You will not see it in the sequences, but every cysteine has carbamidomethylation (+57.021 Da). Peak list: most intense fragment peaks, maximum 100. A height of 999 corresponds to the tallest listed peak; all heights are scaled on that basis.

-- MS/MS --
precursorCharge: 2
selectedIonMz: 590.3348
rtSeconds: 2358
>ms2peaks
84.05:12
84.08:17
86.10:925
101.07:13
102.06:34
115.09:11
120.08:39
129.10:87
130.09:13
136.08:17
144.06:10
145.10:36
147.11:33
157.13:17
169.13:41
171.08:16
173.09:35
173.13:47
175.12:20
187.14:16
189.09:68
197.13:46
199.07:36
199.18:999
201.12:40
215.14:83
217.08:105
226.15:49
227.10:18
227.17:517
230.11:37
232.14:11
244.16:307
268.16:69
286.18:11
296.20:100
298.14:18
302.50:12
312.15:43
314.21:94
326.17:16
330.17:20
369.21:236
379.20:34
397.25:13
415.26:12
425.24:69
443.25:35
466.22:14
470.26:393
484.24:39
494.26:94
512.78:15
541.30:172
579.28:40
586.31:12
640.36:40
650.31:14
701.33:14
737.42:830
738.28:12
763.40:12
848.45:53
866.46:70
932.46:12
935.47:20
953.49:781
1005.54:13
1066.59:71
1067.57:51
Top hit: ILSEPVAPEPK (very strong)
Modifications: none
Formula: C54H90N12O17
Monoisotopic mass: 1178.6547 Da
From protein: Microtubule-actin cross-linking factor 1 (A0A7M7Q4I4)
Location: 4564-4574
Organism: Nasonia vitripennis
Observed mass: 1178.655 Da
Order not fixed by the main ion series: P8-E9
What each peak is: 147.11 [y(1)+], 244.16 [y(2)+], 470.26 [y(4)+], 541.30 [y(5)+], 640.36 [y(6)+], 737.42 [y(7)+], 369.21 [y(7)++], 866.46 [y(8)+], 953.49 [y(9)+], 227.17 [b(2)+], 314.21 [b(3)+], 443.25 [b(4)+], 129.10 [y(1)-H2O+], 130.09 [y(1)-NH3+], 226.15 [y(2)-H2O+], 848.45 [y(8)-H2O+], 296.20 [b(3)-H2O+], 425.24 [b(4)-H2O+], 199.18 [a(2)+], 415.26 [a(4)+], 169.13 [internal-PV-CO], 173.13 [internal-LS-CO], 189.09 [internal-SE-CO], 197.13 [internal-PV], 199.07 [internal-SE-H2O], 201.12 [internal-LS], 217.08 [internal-SE], 227.10 [internal-EP], 268.16 [internal-PVA], 298.14 [internal-APE], 312.15 [internal-LSE-H2O], 326.17 [internal-EPV], 330.17 [internal-LSE], 494.26 [internal-PVAPE], 84.05 [immonium E-H2O], 84.08 [immonium K-NH3], 86.10 [immonium L/I], 102.06 [immonium E]

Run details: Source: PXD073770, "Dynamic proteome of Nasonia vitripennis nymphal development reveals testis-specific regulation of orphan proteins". The material is from Nasonia vitripennis. Digestion of the proteins employed trypsin. Spectrometer: Q Exactive HF.